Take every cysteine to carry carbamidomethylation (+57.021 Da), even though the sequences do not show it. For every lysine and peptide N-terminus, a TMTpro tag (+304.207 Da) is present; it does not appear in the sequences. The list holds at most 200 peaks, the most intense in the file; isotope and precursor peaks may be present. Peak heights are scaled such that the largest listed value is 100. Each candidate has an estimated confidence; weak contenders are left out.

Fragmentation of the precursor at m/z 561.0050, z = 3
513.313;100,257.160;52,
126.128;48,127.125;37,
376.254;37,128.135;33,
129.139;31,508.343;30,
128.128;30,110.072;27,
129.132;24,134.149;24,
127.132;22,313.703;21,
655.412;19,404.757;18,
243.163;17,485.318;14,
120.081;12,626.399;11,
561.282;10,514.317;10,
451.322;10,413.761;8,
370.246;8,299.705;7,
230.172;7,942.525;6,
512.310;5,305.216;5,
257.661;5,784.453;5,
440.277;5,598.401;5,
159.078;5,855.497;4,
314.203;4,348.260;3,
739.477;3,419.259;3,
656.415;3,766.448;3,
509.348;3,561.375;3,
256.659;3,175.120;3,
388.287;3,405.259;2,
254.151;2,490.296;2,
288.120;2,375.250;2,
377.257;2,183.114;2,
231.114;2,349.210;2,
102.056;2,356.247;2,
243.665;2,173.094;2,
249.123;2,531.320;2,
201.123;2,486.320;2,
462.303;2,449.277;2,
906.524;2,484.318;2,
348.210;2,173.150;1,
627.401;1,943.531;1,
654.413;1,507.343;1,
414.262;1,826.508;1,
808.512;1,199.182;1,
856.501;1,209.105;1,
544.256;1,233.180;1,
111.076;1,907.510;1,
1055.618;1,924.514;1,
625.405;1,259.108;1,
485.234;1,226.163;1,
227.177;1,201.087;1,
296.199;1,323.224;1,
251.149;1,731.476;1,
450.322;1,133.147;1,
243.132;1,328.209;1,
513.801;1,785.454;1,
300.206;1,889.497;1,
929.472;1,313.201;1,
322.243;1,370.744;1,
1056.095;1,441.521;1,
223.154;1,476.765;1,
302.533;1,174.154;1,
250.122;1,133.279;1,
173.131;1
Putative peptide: AHILSAEFGK, almost certain
Calculated mass: 1679.9856 Da | From protein: Spectrin beta chain, erythrocytic (Sptb, P15508) | Residues: 541-550 | Organism: Mus musculus | Observed mass: 1679.993 Da | Order not shown by the fragments: none
Assignments: 102.056 (imm(E)), 110.072 (imm(H)), 111.076 (imm(H) isotope), 120.081 (imm(F)), 126.128 (tag reporter), 127.125 (tag reporter), 127.132 (tag reporter), 128.128 (tag reporter), 128.135 (tag reporter), 129.132 (tag reporter), 129.139 (tag reporter), 133.147 (tag reporter), 134.149 (tag reporter), 159.078 (int(SA)), 173.094 (int(AE-28)), 173.131 (int(LS-28)), 183.114 (int(LS-18)), 199.182 (int(IL-28)), 201.087 (int(AE)), 201.123 (int(LS)), 226.163 (y1^2), 227.177 (int(IL)), 251.149 (int(HI)), 257.160 (b2^2), 257.661 (b2^2 isotope), 288.120 (int(SAE)), 305.216 (intact tag), 313.703 (b3^2), 314.203 (b3^2 isotope), 328.209 (y3^2), 348.260 (a1), 370.246 (b4^2), 370.744 (b4^2 isotope), 376.254 (b1), 377.257 (b1 isotope), 404.757 (b5-18^2), 405.259 (b5-18^2 isotope), 413.761 (b5^2), 414.262 (b5^2 isotope), 440.277 (b6-18^2), 449.277 (b6^2), 451.322 (y1), 485.318 (a2), 486.320 (a2 isotope), 508.343 (y2), 509.348 (y2 isotope), 513.313 (b2), 513.801 (b7^2), 514.317 (b2 isotope), 598.401 (a3), 626.399 (b3), 627.401 (b3 isotope), 655.412 (y3), 656.415 (y3 isotope), 739.477 (b4), 766.448 (y4-18), 784.453 (y4), 785.454 (y4 isotope), 808.512 (b5-18), 826.508 (b5), 855.497 (y5), 856.501 (y5 isotope), 924.514 (y6-18), 942.525 (y6), 943.531 (y6 isotope), 1055.618 (y7)

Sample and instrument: organism=Mus musculus. Sample details: material: medial prefrontal cortex. Protein digestion was performed with trypsin. The data come from Orbitrap Fusion Lumos.